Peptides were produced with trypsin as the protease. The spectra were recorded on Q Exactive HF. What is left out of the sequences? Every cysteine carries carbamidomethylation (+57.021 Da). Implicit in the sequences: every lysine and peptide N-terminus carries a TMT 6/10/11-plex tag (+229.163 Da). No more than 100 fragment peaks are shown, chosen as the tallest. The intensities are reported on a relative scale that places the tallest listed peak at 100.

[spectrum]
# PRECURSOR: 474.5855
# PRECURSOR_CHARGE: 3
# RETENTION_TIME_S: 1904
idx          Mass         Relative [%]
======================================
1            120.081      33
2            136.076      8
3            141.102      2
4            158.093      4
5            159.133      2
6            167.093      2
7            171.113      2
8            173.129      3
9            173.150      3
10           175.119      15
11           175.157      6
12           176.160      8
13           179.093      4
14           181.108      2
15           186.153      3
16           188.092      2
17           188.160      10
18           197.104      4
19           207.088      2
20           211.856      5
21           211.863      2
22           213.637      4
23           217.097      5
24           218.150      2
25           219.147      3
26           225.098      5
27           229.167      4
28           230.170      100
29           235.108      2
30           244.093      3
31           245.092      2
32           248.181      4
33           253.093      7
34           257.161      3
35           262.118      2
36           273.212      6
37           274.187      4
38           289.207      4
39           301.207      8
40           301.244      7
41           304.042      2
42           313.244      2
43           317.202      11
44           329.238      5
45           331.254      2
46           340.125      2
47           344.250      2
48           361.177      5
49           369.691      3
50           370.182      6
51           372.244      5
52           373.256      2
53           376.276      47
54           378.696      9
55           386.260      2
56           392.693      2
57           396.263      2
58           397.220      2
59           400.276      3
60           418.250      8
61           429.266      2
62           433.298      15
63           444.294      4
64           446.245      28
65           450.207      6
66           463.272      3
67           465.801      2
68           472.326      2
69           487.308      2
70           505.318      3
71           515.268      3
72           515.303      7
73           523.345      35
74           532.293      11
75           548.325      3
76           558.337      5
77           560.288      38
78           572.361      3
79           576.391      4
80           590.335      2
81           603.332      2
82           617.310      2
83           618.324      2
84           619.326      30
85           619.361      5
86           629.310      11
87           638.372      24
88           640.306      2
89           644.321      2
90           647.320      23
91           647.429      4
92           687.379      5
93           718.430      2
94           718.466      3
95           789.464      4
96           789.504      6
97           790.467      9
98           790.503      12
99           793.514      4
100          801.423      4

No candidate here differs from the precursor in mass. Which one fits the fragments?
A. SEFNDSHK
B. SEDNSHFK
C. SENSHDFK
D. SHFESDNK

C, i.e. SENSHDFK.

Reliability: very high
Peak labels:
ion	m/z
y1	376.276
y2	523.345
y3	638.372
b1	317.202
b2	446.245
b3	560.288
b4	647.320
b5(2+)	392.693
b6(2+)	450.207
b4-H2O	629.310
a1	289.207
a2	418.250
a3	532.293
a4	619.326
int(SHD)	340.125
F immonium	120.081
tag ion	230.170